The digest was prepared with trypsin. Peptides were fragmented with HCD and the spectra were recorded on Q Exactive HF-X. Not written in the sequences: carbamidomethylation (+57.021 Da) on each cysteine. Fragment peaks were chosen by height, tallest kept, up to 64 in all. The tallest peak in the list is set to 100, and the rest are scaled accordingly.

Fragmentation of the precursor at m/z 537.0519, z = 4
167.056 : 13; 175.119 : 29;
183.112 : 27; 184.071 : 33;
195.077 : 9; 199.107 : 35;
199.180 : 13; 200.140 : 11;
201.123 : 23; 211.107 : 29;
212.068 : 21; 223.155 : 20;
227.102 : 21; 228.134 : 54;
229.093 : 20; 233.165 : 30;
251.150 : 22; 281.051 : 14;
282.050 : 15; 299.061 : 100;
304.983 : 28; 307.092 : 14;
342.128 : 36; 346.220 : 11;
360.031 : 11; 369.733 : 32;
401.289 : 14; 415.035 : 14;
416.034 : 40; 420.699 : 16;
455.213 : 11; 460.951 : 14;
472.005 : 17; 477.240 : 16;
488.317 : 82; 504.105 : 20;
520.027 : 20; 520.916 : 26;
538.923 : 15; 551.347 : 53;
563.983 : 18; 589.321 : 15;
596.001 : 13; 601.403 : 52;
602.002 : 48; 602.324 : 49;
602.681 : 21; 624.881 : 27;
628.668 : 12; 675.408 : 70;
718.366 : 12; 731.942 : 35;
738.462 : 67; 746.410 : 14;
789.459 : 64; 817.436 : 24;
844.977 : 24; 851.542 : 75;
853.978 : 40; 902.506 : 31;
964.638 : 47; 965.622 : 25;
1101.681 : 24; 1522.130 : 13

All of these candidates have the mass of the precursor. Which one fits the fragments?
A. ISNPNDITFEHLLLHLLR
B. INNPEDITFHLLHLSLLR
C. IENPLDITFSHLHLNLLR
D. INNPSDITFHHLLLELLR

Choose B, INNPEDITFHLLHLSLLR. Count of matched b and y ions: 3 for A, 18 for B, 2 for C and 6 for D.

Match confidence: 99%
Interpreted peaks: 175.12 -> y1, 183.11 -> internal-LS-H2O, 199.11 -> internal-PE-CO, 200.14 -> a2, 201.12 -> internal-LS, 211.11 -> b2-NH3, 223.16 -> internal-HL-CO, 227.10 -> internal-PE, 228.13 -> b2, 229.09 -> internal-NN, 251.15 -> internal-HL, 342.13 -> internal-PED, 369.73 -> y6^2, 401.29 -> y3, 455.21 -> internal-PEDI, 488.32 -> y4, 551.35 -> y9^2, 601.40 -> y5, 602.00 -> y15^3, 624.88 -> y10^2, 675.41 -> y11^2, 731.94 -> y12^2, 738.46 -> y6, 789.46 -> y13^2, 844.98 -> y14-H2O^2, 851.54 -> y7, 853.98 -> y14^2, 902.51 -> y15^2, 964.64 -> y8, 1101.68 -> y9